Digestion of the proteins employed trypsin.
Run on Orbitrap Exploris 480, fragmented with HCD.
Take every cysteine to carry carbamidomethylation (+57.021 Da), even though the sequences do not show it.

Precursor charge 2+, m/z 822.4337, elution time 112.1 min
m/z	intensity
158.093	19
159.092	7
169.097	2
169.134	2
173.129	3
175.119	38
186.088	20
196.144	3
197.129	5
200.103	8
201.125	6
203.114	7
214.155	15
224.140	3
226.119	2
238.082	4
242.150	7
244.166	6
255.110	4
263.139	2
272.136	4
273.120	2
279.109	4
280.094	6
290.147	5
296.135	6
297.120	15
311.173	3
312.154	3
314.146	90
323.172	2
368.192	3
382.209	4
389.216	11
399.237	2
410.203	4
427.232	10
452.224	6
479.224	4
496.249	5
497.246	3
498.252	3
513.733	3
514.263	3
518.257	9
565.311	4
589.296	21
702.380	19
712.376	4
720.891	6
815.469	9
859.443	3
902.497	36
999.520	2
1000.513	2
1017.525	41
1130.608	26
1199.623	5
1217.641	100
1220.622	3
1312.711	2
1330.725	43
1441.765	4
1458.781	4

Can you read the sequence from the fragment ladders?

With m/z 822.4337 and charge 2+, the precursor has a neutral mass of 1642.853 Da.

y series, C-terminal end first, starting from the mass of water plus a proton (19.018):
y1 175.119: +156.101 = R
y2 290.147: +115.028 = D
y3 389.216: +99.069 = V
y4 518.257: +129.041 = E
y5 589.296: +71.039 = A
y6 702.380: +113.084 = L/I
y7 815.469: +113.089 = L/I
y8 902.497: +87.028 = S
y9 1017.525: +115.028 = D
y10 1130.608: +113.083 = L/I
y11 1217.641: +87.033 = S
y12 1330.725: +113.084 = L/I
y13 1458.781: +128.056 = Q
Intact peptide (MH+) less the final y ion: 185.08 = a mass that would fit A + N, or G + Q

Reading from the N-terminal end, the b series starts at a proton (1.007):
b2 186.088: +185.081 = a mass that would fit A + N, or G + Q
b3 314.146: +128.058 = Q
b4 427.232: +113.086 = L/I
b5 514.263: +87.031 = S

These steps get as far as [gap 185.081]QLSLDSLLAEVDR, leaving the gaps open. L is written for L/I.

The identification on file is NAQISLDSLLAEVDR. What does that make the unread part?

The gap of 185.081 is NA, calculated 185.080.
Its calculated mass is 1642.853 Da, and the precursor gives 1642.853.

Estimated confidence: near certain, 99%
Peaks accounted for:
y1	175.119
y2	290.147
y3	389.216
y4	518.257
y5	589.296
y6	702.380
y7	815.469
y8	902.497
y9	1017.525
y10	1130.608
y11	1217.641
y12	1330.725
y13	1458.781
b2	186.088
b3	314.146
b4	427.232
b5	514.263
y2-H2O	272.136
y2-NH3	273.120
y9-H2O	999.520
y11-H2O	1199.623
y12-H2O	1312.711
y13-NH3	1441.765
y13-H2O++	720.891
b3-H2O	296.135
b3-NH3	297.120
b4-NH3	410.203
b5-H2O	496.249
a2	158.093
a4	399.237
int IS-CO	173.129
int AQ	200.103
int IS	201.125
int QI-CO	214.155
int QI	242.150